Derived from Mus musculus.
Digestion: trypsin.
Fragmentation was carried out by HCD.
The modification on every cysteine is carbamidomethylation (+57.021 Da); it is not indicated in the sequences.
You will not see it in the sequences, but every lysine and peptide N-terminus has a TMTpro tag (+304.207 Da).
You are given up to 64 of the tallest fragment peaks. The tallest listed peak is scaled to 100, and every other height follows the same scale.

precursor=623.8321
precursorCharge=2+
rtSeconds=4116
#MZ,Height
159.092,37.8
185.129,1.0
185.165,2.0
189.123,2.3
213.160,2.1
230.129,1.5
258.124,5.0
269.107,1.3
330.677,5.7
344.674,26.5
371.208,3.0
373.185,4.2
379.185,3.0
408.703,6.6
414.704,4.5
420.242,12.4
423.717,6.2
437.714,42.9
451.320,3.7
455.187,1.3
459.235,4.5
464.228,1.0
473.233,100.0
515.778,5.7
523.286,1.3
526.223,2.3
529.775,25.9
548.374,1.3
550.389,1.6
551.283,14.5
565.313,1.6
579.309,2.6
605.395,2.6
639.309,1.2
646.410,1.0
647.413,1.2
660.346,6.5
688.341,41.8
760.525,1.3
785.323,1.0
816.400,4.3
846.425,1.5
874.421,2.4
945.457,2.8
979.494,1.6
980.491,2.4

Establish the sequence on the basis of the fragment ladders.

Since the precursor at m/z 623.8321 has charge 2+, its neutral mass is 1245.650 Da.

Stepping through the b ions from the N-terminus, beginning from a proton (1.007):
b1 420.242: +419.235 = D with the terminal +304.21
b2 551.283: +131.041 = M
b3 688.341: +137.058 = H
b4 874.421: +186.080 = W
b5 945.457: +71.036 = A
Difference between MH+ less water and the last b ion: 283.19 = an unassigned stretch

Sequence with mass gaps: DMHWA{283.19}.

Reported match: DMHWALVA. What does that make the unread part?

283.19 = LVA (calculated 283.190)
The whole peptide comes to 1245.650 Da, against 1245.650 measured.

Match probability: 99%
Ion assignments: immonium W at 159.092, int. AL at 185.129, int. LV-CO at 185.165, y2 at 189.123, int. LV at 213.160, int. WA-CO at 230.129, int. WA at 258.124, int. MH at 269.107, int. WAL at 371.208, b1 at 420.242, b4++ at 437.714, int. MHW at 455.187, b5-H2O++ at 464.228, b5++ at 473.233, a2 at 523.286, int. MHWA at 526.223, b6++ at 529.775, b2 at 551.283, b7++ at 579.309, a3 at 660.346, b3 at 688.341, a4 at 846.425, b4 at 874.421, b5 at 945.457